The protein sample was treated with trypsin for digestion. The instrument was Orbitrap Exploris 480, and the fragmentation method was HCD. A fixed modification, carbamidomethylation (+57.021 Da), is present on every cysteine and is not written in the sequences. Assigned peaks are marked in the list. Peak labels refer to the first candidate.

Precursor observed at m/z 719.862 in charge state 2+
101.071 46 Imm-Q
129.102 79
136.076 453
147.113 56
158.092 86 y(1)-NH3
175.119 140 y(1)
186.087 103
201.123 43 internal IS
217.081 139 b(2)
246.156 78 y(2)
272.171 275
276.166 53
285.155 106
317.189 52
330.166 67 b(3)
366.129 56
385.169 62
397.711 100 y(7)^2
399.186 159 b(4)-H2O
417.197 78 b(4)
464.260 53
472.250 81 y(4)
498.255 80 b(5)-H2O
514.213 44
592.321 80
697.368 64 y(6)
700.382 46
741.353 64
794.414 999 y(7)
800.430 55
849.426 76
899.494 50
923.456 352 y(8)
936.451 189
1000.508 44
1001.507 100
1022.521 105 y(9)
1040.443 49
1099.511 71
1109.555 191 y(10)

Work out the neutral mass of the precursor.
1437.709 Da [(m/z − 1.00728) × 2].

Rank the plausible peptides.
TDISVEPPQPEAR (99%)
Likely interfering peptide: NAVQDADADGTYSQEQFAAR/3 at m/z 719.65, with b(2) 186.087, b(3) 285.155, y(4) 464.260, y(5) 592.321, y(7) 849.426, y(8) 936.451, y(9) 1099.511